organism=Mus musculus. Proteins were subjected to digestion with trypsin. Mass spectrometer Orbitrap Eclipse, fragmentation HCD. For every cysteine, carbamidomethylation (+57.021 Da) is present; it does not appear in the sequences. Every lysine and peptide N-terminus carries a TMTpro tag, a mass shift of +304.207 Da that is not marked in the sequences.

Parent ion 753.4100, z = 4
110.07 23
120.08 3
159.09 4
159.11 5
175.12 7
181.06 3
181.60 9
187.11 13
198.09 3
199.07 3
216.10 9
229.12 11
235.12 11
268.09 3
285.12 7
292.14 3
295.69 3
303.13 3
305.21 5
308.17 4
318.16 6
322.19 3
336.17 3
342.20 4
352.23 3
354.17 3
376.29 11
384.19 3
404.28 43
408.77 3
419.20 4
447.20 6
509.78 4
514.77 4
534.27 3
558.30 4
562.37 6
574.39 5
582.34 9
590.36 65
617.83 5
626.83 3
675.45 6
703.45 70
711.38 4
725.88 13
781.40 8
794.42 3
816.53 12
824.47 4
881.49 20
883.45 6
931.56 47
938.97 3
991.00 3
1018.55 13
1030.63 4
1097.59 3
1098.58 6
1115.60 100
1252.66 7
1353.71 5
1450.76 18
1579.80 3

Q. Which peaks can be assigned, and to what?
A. 110.07 (immonium H); 120.08 (immonium F); 159.09 (immonium W); 159.11 (internal VS-CO); 175.12 (y1); 187.11 (internal VS); 198.09 (internal SQ-H2O); 216.10 (internal SQ); 229.12 (internal ID); 235.12 (internal HP); 285.12 (internal SQS-H2O); 292.14 (internal PHG); 303.13 (internal SQS); 305.21 (tag ion); 308.17 (internal HGL); 318.16 (internal PTH-H2O); 322.19 (y2); 336.17 (internal PTH); 342.20 (internal LID); 376.29 (a1); 404.28 (b1); 509.78 (y8++); 534.27 (internal PHGLE); 558.30 (y9++); 562.37 (a2); 582.34 (y4); 590.36 (b2); 617.83 (y10-H2O++); 626.83 (y10++); 675.45 (a3); 703.45 (b3); 711.38 (y5); 725.88 (y12++); 781.40 (y13-H2O++); 816.53 (b4); 824.47 (y6); 881.49 (y7); 883.45 (y15++); 931.56 (b5); 938.97 (y16-NH3++); 991.00 (y17++); 1018.55 (y8); 1030.63 (b6); 1097.59 (y9-H2O); 1098.58 (y9-NH3); 1115.60 (y9); 1252.66 (y10); 1353.71 (y11); 1450.76 (y12); 1579.80 (y13)

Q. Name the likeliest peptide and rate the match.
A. VWLIDVSQSVEPTHPHGLEFLFR
How sure: 99%